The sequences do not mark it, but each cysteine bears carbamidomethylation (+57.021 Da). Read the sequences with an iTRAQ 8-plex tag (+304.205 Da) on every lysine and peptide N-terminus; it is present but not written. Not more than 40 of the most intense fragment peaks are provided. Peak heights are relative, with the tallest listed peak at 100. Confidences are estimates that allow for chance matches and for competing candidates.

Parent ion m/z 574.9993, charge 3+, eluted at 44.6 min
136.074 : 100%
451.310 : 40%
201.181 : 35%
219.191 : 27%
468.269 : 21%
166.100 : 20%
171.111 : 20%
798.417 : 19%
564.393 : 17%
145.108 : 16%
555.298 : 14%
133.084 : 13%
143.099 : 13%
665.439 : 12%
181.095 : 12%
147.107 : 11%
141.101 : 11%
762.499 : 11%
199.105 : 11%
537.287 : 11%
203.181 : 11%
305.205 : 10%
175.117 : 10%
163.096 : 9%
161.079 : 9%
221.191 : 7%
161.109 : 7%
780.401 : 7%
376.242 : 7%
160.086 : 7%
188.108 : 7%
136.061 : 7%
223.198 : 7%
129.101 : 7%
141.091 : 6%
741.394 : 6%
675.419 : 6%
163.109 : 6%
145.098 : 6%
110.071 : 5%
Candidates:
1) YSVSGYPTLK (99%)
Elemental formula: C66[13C]14H127N17[15N]2O22
Calculated monoisotopic mass: 1721.9813 Da
Bonds covered: 7 of 9
Observed mass: 1721.976 Da
Residues the ladder does not order: V3-S4, Y6-P7
Peaks accounted for:
136.074 : 100% = imm(Y)
451.310 : 40% = y1
201.181 : 35% = n/a
219.191 : 27% = n/a
468.269 : 21% = b1
166.100 : 20% = n/a
171.111 : 20% = internal PT-CO
798.417 : 19% = b5
564.393 : 17% = y2
145.108 : 16% = n/a
555.298 : 14% = b2
133.084 : 13% = n/a
143.099 : 13% = n/a
665.439 : 12% = y3
181.095 : 12% = internal PT-H2O
147.107 : 11% = n/a
141.101 : 11% = n/a
762.499 : 11% = n/a
199.105 : 11% = internal PT
537.287 : 11% = b2-H2O
203.181 : 11% = n/a
305.205 : 10% = whole tag
175.117 : 10% = n/a
163.096 : 9% = n/a
161.079 : 9% = n/a
221.191 : 7% = n/a
161.109 : 7% = n/a
780.401 : 7% = b5-H2O
376.242 : 7% = n/a
160.086 : 7% = n/a
188.108 : 7% = n/a
136.061 : 7% = n/a
223.198 : 7% = n/a
129.101 : 7% = n/a
141.091 : 6% = n/a
741.394 : 6% = b4
675.419 : 6% = n/a
163.109 : 6% = n/a
145.098 : 6% = n/a
110.071 : 5% = n/a

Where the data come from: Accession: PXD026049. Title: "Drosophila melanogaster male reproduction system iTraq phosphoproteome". Derived from Drosophila melanogaster. Experimental condition: material: male reproductive system (testis, accessory gland, ejaculatory duct, ejaculatory bulb); extract: TiO2 phosphopeptide enrichment; mixed conditions: Wolbachia wMel-infected and uninfected males, 3 replicates each. Digestion: trypsin. The spectra come from Q Exactive HF, and fragmentation was by HCD.